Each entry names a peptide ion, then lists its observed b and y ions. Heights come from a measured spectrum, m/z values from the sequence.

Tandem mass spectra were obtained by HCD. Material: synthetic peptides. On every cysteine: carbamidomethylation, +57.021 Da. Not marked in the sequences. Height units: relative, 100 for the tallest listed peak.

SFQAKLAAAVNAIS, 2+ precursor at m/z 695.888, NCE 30
106.050   1.8 = y1
219.134   33.4 = y2
235.108   19.8 = b2
363.166   15.2 = b3
404.214   4.4 = y4
409.232   7.1 = b8²⁺
434.203   13.3 = b4
444.751   41.5 = b9²⁺
494.285   37.8 = b10²⁺
551.306   49.5 = b11²⁺
562.298   6.9 = b5
586.825   100.0 = b12²⁺
675.382   14.0 = b6
746.420   24.3 = b7
817.457   24.5 = b8
888.494   73.8 = b9
987.562   43.3 = b10
1101.605   10.7 = b11
1172.642   30.1 = b12

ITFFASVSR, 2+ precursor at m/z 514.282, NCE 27
175.119   1.9 = y1
215.139   38.8 = b2
262.151   3.1 = y2
333.682   2.1 = y6²⁺
361.219   4.1 = y3
362.207   4.4 = b3
407.216   12.8 = y7²⁺
448.251   23.9 = y4
457.740   3.1 = y8²⁺
509.276   1.6 = b4
519.289   59.2 = y5
580.313   1.0 = b5
666.357   60.2 = y6
813.425   100.0 = y7
914.473   31.2 = y8

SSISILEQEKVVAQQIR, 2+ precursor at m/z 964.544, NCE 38
175.071   28.1 = b2
175.119   33.3 = y1
288.155   39.9 = b3
288.203   11.6 = y2
375.187   73.0 = b4
416.262   20.6 = y3
488.271   12.8 = b5
544.320   22.7 = y4
601.356   5.9 = b6
615.357   77.1 = y5
664.370   8.7 = y11²⁺
714.426   100.0 = y6
720.912   13.9 = y12²⁺
777.454   6.9 = y13²⁺
813.494   94.2 = y7
820.970   11.5 = y14²⁺
941.589   94.1 = y8
987.499   2.0 = b9
1070.632   76.0 = y9
1198.690   86.3 = y10
1214.663   4.5 = b11
1327.733   96.4 = y11
1440.817   85.4 = y12
1553.901   11.3 = y13
1640.933   12.7 = y14

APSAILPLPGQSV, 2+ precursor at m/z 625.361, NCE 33
118.086   10.8 = y1
169.097   5.3 = b2
205.118   44.3 = y2
256.129   16.3 = b3
327.166   21.9 = b4
333.177   4.4 = y3
390.198   2.3 = y4
440.250   42.5 = b5
487.251   100.0 = y5
553.334   39.1 = b6
600.335   4.0 = y6
650.387   18.6 = b7
697.388   13.6 = y7
763.471   34.3 = b8
810.472   8.2 = y8
860.524   0.7 = b9
917.545   3.2 = b10
1045.604   5.3 = b11
1132.636   0.9 = b12